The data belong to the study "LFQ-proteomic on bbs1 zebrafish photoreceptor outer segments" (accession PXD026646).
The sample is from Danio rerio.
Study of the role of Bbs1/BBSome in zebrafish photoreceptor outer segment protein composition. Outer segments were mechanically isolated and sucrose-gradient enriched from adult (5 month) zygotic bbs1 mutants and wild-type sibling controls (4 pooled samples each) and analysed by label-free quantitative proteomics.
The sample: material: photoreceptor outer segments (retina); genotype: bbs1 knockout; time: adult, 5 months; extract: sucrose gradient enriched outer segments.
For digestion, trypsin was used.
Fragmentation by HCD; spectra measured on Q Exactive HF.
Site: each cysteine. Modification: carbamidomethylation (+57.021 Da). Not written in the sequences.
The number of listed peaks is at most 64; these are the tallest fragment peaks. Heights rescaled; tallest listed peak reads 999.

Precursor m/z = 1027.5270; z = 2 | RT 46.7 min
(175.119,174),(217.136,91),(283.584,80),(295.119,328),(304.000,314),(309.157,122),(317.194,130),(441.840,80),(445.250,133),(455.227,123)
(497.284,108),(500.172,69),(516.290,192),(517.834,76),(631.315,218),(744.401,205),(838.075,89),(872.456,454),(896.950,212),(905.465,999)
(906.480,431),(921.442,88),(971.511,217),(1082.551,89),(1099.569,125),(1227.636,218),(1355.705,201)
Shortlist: {"IMPTQQQQQVQLDAQAAR": "99%"}
Modifications: none | Chemical formula: C85H144N28O29S | Precursor error: +1.0 ppm | Matched intensity: 62% | Backbone bonds with an ion: 10 of 17 | Species: Danio rerio | Neutral mass: 2053.039 Da | Order not shown by the fragments: I1-M2, P3-Q6, Q8-V10
Peak identities:
- y1, 175.12
- y3, 317.19
- y4, 445.25
- y5, 516.29
- y6, 631.32
- y7, 744.40
- y8, 872.46
- y11, 1227.64
- y12, 1355.71
- y16(2+), 905.47
- y10-17, 1082.55
- y16-17(2+), 896.95
- a2, 217.14
- int(PTQQ), 455.23